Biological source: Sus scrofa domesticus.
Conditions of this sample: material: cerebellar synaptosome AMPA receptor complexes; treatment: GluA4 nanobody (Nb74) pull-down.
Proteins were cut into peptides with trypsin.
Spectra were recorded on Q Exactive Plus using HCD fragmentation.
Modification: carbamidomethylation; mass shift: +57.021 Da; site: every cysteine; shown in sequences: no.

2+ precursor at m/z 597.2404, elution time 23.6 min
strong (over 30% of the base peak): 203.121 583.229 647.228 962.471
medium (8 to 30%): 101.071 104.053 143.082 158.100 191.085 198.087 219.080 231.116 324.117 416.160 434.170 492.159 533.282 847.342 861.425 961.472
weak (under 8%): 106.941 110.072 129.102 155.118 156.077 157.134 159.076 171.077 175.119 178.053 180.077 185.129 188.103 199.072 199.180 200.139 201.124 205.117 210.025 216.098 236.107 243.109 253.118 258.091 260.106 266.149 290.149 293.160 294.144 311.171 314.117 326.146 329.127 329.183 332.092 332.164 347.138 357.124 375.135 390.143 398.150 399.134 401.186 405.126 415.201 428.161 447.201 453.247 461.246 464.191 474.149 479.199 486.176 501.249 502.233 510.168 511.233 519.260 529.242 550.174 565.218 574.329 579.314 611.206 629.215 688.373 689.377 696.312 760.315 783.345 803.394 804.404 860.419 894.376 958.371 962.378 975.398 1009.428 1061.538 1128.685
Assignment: SMQSIPCM(+15.99)SH
Match confidence: high, 99%
Molecular formula: C46H76N14O17S3
Monoisotopic mass: 1192.4675 Da
Explained intensity: 54%
Cleavages seen: 8 of 9
Precursor neutral mass: 1192.466 Da
Termini: one end was not made by the enzyme
Residues whose order the peaks leave open: S1-M2
Fragment assignments: 156.077 y1; 243.109 y2; 390.143 y3; 550.174 y4; 647.228 y5; 324.117 y5++; 760.315 y6; 847.342 y7; 975.398 y8; 219.080 b2; 347.138 b3; 434.170 b4; 326.146 y3-CH4SO; 486.176 y4-CH4SO; 583.229 y5-CH4SO; 629.215 y5-H2O; 696.312 y6-CH4SO; 783.345 y7-CH4SO; 958.371 y8-NH3; 479.199 y8-H2O++; 329.127 b3-H2O; 416.160 b4-H2O; 529.242 b5-H2O; 191.085 a2; 311.171 int(QSI-H2O); 329.183 int(QSI); 405.126 int(PCM(+15.99)); 492.159 int(PCM(+15.99)S); 101.071 Imm-Q; 104.053 Imm-M; 110.072 Imm-H